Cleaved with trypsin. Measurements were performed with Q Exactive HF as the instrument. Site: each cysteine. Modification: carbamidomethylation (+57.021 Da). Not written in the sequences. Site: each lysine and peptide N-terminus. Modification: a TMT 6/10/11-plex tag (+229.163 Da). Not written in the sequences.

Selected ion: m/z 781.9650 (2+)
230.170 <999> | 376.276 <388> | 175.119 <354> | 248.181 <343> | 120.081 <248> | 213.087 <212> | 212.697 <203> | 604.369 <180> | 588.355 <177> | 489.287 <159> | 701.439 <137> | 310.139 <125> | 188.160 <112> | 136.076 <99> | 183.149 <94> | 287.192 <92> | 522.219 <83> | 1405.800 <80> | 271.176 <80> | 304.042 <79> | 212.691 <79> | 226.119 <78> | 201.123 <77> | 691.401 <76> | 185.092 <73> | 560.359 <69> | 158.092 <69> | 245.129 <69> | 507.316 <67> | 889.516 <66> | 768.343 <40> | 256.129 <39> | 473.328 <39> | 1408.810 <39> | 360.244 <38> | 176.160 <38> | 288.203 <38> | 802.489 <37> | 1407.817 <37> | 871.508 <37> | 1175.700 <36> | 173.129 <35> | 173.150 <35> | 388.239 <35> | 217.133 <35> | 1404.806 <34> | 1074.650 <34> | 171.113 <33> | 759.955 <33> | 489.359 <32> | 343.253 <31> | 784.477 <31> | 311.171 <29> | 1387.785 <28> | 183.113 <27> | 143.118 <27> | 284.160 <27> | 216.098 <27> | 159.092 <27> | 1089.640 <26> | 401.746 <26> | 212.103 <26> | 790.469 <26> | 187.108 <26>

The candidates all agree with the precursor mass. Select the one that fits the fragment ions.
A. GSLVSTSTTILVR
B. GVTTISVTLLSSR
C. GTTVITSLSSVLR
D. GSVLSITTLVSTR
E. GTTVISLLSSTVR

GTTVITSLSSVLR, choice C. b and y ions matched in the spectrum: 3 for A, 5 for B, 12 for C, 3 for D and 8 for E.

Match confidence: 90%
Assigned peaks: 158.092 y1-NH3, 175.119 y1, 230.170 tag ion, 271.176 y2-NH3, 287.192 b1, 288.203 y2, 360.244 a2, 388.239 b2, 489.287 b3, 560.359 a4, 588.355 b4, 701.439 b5, 784.477 b6-H2O, 802.489 b6, 871.508 b7-H2O, 889.516 b7, 1074.650 y10, 1089.640 b9, 1175.700 y11